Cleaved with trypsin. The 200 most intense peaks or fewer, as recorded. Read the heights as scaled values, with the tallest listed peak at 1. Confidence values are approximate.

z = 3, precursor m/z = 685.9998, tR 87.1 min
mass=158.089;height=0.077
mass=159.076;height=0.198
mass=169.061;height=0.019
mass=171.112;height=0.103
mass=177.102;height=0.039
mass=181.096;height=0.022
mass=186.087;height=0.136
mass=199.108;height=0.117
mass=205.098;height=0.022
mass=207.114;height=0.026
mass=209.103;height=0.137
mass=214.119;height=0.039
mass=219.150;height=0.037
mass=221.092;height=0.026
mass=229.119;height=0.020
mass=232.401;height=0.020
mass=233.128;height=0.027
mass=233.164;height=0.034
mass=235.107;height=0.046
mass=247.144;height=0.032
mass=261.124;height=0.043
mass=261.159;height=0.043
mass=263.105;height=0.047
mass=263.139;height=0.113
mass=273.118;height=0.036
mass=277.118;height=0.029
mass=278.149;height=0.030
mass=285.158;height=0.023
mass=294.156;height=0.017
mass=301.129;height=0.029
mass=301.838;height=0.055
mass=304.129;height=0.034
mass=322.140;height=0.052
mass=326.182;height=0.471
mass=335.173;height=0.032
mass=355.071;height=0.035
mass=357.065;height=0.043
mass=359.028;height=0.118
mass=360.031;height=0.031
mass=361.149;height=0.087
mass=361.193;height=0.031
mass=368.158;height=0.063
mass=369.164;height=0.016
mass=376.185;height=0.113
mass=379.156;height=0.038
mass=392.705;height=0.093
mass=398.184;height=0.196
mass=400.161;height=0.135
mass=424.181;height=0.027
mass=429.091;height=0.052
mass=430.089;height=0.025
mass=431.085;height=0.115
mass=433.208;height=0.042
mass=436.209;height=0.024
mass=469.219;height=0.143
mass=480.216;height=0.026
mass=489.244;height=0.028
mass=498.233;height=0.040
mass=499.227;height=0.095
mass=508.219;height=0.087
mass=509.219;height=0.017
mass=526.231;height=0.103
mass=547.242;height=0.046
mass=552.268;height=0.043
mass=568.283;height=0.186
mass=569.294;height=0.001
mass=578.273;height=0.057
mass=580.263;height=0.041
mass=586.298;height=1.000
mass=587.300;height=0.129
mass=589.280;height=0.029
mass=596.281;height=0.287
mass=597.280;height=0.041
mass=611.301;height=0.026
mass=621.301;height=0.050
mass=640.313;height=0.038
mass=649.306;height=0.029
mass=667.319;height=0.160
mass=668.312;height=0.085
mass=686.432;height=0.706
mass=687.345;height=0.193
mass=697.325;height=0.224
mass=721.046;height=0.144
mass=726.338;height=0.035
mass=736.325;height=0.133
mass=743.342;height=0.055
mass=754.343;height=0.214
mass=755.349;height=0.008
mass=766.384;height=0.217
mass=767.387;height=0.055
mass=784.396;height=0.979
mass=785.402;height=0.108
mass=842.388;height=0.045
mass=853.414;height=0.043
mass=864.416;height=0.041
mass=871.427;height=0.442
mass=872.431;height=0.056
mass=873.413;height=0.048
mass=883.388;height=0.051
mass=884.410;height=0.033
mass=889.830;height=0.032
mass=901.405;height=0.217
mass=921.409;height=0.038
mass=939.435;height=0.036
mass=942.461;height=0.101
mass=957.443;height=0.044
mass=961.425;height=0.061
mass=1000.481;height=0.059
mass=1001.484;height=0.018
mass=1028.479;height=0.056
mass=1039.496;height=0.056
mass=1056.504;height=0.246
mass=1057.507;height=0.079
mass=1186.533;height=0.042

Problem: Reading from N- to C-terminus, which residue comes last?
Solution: V, that is, valine.

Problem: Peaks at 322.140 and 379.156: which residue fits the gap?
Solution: Difference 57.016, in line with glycine (G) (residue mass 57.021).

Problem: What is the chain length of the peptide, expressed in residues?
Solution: Residue count: 19.

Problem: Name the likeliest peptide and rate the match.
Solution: SAYGFLDFVNASPTPYHAV
Probability: 0.99

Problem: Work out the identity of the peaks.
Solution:
b_2+ 159.076
y_2-H2O+ 171.112
internal-GF-CO 177.102
internal-PT-H2O 181.096
internal-NA 186.087
internal-PT 199.108
internal-GF 205.098
internal-AY-CO 207.114
internal-HA 209.103
internal-VN 214.119
internal-FV-CO 219.150
internal-YG 221.092
internal-LD 229.119
internal-PY-CO 233.128
internal-FL-CO 233.164
internal-AY 235.107
internal-FV 247.144
internal-PY 261.124
internal-FL 261.159
internal-NAS 273.118
internal-YH 301.129
b_3-H2O+ 304.129
b_3+ 322.140
y_3+ 326.182
y_6-H2O++ 335.173
b_4-H2O+ 361.149
internal-YGF 368.158
internal-YGF iso1 369.164
internal-FLD 376.185
b_4+ 379.156
y_7++ 392.705
internal-PYH 398.184
internal-GFLD 433.208
internal-PYHA 469.219
y_4+ 489.244
a_5+ 498.233
internal-TPYH 499.227
b_5-H2O+ 508.219
b_5-H2O+ iso1 509.219
b_5+ 526.231
y_11-H2O++ 569.294
y_5+ 586.298
y_5+ iso1 587.300
internal-PTPYH 596.281
internal-PTPYH iso1 597.280
b_6-H2O+ 621.301
internal-PTPYHA 667.319
b_7-H2O+ 736.325
b_7+ 754.343
b_7+ iso1 755.349
y_7-H2O+ 766.384
y_7-H2O+ iso1 767.387
y_7+ 784.396
y_7+ iso1 785.402
y_8-H2O+ 853.414
y_8+ 871.427
y_8+ iso1 872.431
a_8+ 873.413
b_8-H2O+ 883.388
b_8+ 901.405
y_9+ 942.461
b_18-NH3++ 961.425
b_9+ 1000.481
b_9+ iso1 1001.484
y_10-NH3+ 1039.496
y_10+ 1056.504
y_10+ iso1 1057.507